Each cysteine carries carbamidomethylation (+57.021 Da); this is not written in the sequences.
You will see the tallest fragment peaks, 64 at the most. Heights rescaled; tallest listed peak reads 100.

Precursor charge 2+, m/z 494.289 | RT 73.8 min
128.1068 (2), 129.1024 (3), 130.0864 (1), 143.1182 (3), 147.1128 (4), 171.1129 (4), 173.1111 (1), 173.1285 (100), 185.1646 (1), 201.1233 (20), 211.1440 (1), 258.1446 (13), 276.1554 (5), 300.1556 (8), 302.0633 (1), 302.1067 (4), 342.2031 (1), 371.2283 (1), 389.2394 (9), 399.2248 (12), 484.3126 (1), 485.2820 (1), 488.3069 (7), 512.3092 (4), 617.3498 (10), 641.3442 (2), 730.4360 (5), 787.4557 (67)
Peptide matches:
#1 SLGLEVIEK - very strong
Modified residues: none
Calculated mass: 986.5648 Da
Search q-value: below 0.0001
Source protein: D-alanine aminotransferase (BSQ49_05380, A0A3Q8C9G4)
Stretches of unproven order: S1-L2
Annotation: 129.1024 y1-H2O, 130.0864 y1-NH3, 143.1182 int(LG-CO), 147.1128 y1, 171.1129 int(LG), 173.1285 a2, 201.1233 b2, 258.1446 b3, 276.1554 y2, 300.1556 int(GLE), 342.2031 int(LEV), 371.2283 b4, 389.2394 y3, 399.2248 int(GLEV), 485.2820 precursor-H2O 2+, 488.3069 y4, 617.3498 y5, 730.4360 y6, 787.4557 y7

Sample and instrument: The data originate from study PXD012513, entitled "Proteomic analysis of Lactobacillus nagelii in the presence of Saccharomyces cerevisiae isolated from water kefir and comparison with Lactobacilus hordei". The sample: organism: Liquorilactobacillus hordei; strain: TMW 1.1822; material: whole culture cells; treatment: none (single culture); time: 10 hour; medium: water kefir medium. Digestion: trypsin. Instrument used: Q Exactive HF. Fragmentation used: HCD.